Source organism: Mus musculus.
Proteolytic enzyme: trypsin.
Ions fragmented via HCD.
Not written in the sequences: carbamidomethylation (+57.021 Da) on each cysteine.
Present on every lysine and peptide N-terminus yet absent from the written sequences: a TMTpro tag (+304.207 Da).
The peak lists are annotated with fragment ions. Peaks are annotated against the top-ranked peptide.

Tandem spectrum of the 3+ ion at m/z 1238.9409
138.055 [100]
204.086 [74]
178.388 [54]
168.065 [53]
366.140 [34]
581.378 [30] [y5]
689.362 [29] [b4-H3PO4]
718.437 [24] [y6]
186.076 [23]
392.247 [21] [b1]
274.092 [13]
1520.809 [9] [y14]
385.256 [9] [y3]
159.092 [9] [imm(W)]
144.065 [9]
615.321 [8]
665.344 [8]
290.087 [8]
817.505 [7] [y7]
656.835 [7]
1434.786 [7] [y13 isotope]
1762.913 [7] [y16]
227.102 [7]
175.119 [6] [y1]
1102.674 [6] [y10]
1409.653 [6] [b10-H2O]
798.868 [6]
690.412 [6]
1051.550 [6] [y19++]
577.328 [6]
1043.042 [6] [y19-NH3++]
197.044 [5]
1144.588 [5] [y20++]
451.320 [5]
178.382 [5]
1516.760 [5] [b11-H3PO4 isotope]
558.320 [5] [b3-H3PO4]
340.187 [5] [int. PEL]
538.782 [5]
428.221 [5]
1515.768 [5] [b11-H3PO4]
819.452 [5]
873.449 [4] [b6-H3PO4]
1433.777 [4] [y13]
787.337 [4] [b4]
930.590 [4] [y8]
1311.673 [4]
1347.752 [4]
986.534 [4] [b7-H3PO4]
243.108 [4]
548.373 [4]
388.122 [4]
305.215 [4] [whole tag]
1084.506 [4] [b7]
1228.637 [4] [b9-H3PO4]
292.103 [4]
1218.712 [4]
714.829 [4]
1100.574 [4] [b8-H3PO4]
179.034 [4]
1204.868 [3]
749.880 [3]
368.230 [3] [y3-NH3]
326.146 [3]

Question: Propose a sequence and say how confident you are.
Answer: {"SPS[Phospho]MPSLNQTWPELNQSSEDTAIVHPVPIR": "very likely, 90%", "S[Phospho]PSMPSLNQTWPELNQSSEDTAIVHPVPIR": "long shot, 5%"}
Localization is not certain.

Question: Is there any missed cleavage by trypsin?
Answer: It has none.

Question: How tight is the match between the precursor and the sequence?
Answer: m/z calculated: 1238.9434. Resulting error: -2.1 ppm.